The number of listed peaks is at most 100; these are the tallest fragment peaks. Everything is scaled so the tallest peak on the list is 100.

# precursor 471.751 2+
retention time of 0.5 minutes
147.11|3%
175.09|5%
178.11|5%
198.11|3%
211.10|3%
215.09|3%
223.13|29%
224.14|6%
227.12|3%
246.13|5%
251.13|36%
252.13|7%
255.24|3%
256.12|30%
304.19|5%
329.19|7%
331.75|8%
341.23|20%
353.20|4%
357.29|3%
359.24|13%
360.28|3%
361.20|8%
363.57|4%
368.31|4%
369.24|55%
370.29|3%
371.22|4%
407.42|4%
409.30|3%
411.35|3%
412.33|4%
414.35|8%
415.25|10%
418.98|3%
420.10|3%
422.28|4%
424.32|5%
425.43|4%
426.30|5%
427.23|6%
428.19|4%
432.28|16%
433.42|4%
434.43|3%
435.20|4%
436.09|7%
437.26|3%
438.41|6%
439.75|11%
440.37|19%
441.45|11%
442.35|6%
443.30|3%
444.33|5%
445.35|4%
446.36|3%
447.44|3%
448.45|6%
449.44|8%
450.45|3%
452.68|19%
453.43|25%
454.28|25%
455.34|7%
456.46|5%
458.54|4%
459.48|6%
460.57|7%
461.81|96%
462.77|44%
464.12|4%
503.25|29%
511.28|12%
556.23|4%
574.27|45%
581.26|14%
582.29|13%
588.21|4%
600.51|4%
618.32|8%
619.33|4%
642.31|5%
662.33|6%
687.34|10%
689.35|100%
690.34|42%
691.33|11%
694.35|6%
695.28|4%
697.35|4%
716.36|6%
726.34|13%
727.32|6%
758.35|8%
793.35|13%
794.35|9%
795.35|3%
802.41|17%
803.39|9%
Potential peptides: {"(+42.01)-AAALAAADAR": "highly likely"}
Explained intensity: 26% | Observed mass: 941.487 Da
Annotated peaks: [(175.09, "y_1"), (246.13, "y_2"), (256.12, "b_3"), (341.23, "a_4"), (361.20, "y_3"), (369.24, "b_4"), (370.29, "b_4 M+1"), (415.25, "y_9(2+) or y_4-17"), (422.28, "b_5-18"), (432.28, "y_4"), (433.42, "y_4 M+1"), (440.37, "b_5"), (503.25, "y_5"), (511.28, "b_6"), (556.23, "y_6-18"), (574.27, "y_6"), (687.34, "y_7"), (697.35, "b_8"), (758.35, "y_8")]

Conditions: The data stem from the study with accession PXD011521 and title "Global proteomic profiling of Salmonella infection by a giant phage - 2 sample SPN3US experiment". The protease used was trypsin. Instrument of acquisition: LTQ Orbitrap Velos. Fragments were measured at unit resolution, so match them within 0.5 m/z.